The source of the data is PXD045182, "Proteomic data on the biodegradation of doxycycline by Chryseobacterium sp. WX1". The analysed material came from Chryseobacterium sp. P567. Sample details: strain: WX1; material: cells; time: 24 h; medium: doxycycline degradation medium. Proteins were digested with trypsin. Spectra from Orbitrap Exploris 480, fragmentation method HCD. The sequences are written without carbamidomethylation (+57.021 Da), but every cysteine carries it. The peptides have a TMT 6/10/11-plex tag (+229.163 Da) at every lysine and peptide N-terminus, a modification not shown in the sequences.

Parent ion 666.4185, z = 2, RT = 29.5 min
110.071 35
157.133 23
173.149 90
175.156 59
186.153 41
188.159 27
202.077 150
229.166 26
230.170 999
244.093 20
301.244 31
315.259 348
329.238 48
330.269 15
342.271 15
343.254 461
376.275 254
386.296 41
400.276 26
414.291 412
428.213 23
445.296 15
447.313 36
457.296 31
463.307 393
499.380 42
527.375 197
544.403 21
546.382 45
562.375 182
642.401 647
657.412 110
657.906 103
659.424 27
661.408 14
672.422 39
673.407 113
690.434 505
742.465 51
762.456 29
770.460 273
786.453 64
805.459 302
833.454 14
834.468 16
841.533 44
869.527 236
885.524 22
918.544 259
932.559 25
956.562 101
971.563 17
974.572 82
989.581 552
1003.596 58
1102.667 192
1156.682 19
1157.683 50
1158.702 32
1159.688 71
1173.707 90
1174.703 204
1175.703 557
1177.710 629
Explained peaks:
- y1 +K, 376.275
- y2 +A, 447.313
- y3 +V, 546.382
- y4 +D, 661.408
- y5 +T, 762.456
- y7 +GL, 932.559
- y8 +A, 1003.596
- b1 +V, 329.238
- b2 +A, 400.276
- b3 +G, 457.296
- b6 +LTD, 786.453
- b7 +V, 885.524
- b8 +A, 956.562
- a1, 301.244
- p-H2O^2, 657.412
- p-NH3^2, 657.906
- cleaved tag, 230.170
Best hit: VAGLTDVAK
ID confidence: highly likely, 90%
Modifications: only the fixed ones
Chemical formula: C54[13C]8H108N12[15N]2O17
Monoisotopic mass: 1330.8226 Da
Intensity explained: 21%
Bond coverage: 8 of 8
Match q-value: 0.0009
Observed mass: 1330.822 Da